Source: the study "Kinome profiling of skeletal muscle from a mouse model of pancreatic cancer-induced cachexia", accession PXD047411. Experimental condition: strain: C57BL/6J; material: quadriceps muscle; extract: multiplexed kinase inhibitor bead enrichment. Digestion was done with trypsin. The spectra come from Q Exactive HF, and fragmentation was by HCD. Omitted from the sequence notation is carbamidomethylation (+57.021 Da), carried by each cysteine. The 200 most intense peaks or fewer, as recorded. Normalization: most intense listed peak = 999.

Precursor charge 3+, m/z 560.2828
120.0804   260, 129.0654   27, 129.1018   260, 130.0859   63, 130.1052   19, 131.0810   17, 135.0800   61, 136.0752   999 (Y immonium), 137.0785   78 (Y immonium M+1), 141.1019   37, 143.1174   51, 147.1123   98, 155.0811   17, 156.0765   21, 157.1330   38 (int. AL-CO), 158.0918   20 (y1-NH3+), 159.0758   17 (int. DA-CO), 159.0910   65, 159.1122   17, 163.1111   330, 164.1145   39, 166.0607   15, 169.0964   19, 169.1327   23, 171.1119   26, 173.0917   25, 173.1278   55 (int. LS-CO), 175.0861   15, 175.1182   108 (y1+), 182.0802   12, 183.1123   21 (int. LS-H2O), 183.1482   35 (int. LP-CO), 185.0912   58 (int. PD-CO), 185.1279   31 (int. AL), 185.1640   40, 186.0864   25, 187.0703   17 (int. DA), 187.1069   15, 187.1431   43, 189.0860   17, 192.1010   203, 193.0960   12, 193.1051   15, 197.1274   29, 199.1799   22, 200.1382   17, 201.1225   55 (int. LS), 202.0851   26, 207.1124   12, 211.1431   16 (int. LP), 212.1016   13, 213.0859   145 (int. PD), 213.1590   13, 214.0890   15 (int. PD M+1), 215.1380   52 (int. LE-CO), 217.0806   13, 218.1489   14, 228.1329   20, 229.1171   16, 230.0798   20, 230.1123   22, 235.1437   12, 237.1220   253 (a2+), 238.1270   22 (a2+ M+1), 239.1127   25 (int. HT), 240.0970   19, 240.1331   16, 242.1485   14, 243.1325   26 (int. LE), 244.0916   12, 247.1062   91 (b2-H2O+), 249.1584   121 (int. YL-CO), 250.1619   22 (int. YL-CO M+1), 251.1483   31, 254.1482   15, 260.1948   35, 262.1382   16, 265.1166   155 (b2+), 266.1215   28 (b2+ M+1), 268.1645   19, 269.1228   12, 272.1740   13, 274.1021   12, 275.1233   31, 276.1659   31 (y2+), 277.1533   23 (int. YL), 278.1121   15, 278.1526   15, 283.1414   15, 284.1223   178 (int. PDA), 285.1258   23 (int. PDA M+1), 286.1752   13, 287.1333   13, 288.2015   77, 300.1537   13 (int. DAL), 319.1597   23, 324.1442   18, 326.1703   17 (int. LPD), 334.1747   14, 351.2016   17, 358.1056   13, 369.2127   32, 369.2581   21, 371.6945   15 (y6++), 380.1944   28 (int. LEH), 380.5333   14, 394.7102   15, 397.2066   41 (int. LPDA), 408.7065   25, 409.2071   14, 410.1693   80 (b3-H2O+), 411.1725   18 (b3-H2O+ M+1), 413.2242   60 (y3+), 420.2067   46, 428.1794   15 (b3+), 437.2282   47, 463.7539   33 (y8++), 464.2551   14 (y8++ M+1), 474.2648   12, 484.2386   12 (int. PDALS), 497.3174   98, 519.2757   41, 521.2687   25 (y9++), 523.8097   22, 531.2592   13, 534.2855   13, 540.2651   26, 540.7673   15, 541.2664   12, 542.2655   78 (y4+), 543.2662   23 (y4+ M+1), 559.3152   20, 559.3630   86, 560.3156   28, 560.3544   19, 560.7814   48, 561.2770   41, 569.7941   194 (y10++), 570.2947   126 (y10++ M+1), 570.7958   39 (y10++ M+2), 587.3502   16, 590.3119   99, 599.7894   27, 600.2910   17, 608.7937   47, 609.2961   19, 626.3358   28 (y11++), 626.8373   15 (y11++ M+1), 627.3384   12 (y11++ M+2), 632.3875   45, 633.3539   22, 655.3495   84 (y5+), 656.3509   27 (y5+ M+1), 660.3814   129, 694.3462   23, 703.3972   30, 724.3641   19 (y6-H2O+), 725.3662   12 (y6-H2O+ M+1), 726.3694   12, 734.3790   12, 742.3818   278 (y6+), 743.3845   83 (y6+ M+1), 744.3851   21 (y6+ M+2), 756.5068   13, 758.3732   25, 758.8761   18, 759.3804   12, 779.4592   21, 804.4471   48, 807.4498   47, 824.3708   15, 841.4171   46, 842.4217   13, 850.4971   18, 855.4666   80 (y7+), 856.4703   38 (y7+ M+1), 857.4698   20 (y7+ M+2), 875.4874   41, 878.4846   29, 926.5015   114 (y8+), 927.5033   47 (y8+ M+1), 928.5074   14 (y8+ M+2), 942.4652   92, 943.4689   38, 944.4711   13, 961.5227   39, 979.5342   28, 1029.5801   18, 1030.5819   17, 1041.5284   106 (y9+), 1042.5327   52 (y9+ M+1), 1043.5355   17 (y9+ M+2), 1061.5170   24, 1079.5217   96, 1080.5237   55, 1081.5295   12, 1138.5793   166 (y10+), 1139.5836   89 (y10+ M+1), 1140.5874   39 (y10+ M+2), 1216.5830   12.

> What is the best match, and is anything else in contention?
#1 YTYLPDALSLEHTR [99%]